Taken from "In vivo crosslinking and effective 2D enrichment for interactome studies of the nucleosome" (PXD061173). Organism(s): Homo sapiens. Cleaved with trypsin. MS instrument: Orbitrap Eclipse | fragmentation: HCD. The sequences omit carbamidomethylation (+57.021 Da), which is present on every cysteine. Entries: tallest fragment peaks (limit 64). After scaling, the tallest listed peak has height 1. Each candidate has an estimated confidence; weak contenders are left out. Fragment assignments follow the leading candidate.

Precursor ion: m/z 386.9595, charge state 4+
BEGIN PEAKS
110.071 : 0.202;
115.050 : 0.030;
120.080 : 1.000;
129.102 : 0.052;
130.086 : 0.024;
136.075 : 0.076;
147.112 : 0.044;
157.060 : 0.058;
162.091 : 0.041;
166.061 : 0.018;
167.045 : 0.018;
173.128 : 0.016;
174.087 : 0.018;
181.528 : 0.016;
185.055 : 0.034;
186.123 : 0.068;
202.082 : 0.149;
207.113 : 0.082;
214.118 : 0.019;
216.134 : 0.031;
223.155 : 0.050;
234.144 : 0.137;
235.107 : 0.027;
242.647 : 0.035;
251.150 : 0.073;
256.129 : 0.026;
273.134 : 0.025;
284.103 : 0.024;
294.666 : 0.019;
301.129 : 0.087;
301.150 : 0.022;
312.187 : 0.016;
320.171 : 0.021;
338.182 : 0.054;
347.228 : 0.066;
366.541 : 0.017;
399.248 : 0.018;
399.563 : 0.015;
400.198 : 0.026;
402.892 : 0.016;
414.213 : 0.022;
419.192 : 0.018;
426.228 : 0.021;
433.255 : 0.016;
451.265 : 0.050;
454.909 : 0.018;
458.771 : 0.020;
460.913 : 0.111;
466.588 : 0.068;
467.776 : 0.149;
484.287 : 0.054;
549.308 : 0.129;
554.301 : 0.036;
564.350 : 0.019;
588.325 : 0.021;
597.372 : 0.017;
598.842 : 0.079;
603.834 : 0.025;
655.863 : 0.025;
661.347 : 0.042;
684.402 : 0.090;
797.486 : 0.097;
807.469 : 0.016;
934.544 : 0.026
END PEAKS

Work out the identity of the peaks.
y_1+ 147.112, y_2+ 234.144, y_3+ 347.228, y_4+ 484.287, y_4++ 242.647, y_5+ 597.372, y_6+ 684.402, y_7+ 797.486, y_7++ 399.248, y_8+ 934.544, y_8++ 467.776, y_8+++ 312.187, y_9++ 549.308, y_9+++ 366.541, y_10++ 598.842, y_10+++ 399.563, y_11++ 655.863, y_12+++ 466.588, b_2+ 235.107, y_1-H2O+ 129.102, y_1-NH3+ 130.086, y_2-H2O+ 216.134, y_8-H2O++ 458.771, a_2+ 207.113, int(SN-CO) 174.087, int(NV-CO) 186.123, int(SN) 202.082, int(NV) 214.118, int(HL-CO) 223.155, int(HL) 251.150, int(YH-CO) 273.134, int(YH) 301.129, int(SNV) 301.150, int(HLS-H2O) 320.171, int(HLS) 338.182, int(VYH) 400.198, int(YHL) 414.213, int(HLSI) 451.265, immonium H 110.071, immonium F 120.080, immonium Y 136.075

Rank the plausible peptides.
FSNVYHLSIHISK, 0.99

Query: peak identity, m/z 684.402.
Ion y_6+ is the peak at m/z 684.402: the last 6 residues (SIHISK), charge 1+.

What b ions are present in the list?
b2.